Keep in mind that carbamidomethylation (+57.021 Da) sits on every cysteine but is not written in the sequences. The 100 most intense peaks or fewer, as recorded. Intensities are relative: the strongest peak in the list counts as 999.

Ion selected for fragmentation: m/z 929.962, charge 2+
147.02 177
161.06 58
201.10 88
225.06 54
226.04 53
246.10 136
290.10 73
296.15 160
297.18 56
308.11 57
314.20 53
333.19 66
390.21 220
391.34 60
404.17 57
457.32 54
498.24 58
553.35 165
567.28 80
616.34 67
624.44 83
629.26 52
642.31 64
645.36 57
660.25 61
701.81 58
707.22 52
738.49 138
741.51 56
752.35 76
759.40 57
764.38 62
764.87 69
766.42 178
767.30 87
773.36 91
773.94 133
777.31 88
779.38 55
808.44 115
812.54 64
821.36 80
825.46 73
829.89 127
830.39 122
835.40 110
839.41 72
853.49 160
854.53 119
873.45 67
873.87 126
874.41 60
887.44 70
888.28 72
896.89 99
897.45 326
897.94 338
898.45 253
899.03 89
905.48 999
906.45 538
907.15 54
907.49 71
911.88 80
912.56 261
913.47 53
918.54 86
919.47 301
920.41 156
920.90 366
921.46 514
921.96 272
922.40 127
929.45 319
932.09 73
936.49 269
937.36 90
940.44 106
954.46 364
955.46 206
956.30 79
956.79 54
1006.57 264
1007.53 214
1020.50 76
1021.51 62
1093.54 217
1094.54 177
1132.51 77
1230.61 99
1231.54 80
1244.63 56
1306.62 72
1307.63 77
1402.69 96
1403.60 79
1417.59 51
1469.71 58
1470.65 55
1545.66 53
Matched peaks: 147.02 y1 | 246.10 y2 | 333.19 y3 | 390.21 y4 | 553.35 y5 | 624.44 y6 | 808.44 y8 | 905.48 y9 | 1006.57 y10 | 1093.54 y11 | 1230.61 y12 | 1402.69 y14 | 701.81 y14 2+ | 1545.66 y15 | 773.36 y15 2+ | 829.89 y16 2+ | 873.45 y17 2+ | 201.10 b2 | 314.20 b3 | 457.32 b4 | 629.26 b6 | 766.42 b7 | 853.49 b8 | 954.46 b9 | 1306.62 b13 | 1469.71 b14 | 887.44 y9-H2O | 296.15 b3-H2O | 835.40 b8-H2O | 936.49 b9-H2O | 825.46 a8 | 920.90 prec-H2O 2+ | 391.34 y4 isotope | 767.30 b7 isotope | 906.45 y9 isotope | 937.36 b9-H2O isotope | 955.46 b9 isotope | 1007.53 y10 isotope | 1094.54 y11 isotope | 1231.54 y12 isotope | 1403.60 y14 isotope | 1470.65 b14 isotope
Proposed sequence: LSLE[Methyl]GDHSTPPSAYGSVK
Match probability: 0.90
Close rivals: none found
Formula: C81H127N21O29
Theoretical neutral mass: 1857.9109 Da
Explained intensity: 51%
Backbone bonds with an ion: 15 of 17
Observed mass: 1857.909 Da

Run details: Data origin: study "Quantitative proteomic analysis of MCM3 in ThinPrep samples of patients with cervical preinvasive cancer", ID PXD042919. The sample analysed here came from Homo sapiens. Recorded for this sample: material: cervical cytology cells (ThinPrep liquid-based sample); method: Orbitrap Fusion, DDA. Peptides were produced with trypsin as the protease. Fragment m/z values are accurate only to about 0.5.